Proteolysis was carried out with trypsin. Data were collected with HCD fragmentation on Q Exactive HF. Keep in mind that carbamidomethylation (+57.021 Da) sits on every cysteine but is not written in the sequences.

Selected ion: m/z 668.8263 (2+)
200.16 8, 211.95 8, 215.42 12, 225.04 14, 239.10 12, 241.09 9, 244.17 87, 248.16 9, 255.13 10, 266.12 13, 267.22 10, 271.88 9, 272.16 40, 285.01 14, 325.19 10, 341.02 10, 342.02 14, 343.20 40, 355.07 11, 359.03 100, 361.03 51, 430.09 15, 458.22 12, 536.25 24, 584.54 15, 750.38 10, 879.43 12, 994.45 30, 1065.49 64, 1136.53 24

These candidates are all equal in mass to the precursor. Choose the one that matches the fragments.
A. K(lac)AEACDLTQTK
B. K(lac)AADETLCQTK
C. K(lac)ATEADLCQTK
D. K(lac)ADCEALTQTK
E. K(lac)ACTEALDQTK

B - K(lac)AADETLCQTK.

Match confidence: 0.90
Annotated peaks:
248.16 y2+
536.25 y4+
750.38 y6+
879.43 y7+
994.45 y8+
1065.49 y9+
1136.53 y10+
272.16 b2+
343.20 b3+
458.22 b4+
255.13 b2-NH3+
325.19 b3-H2O+
244.17 a2+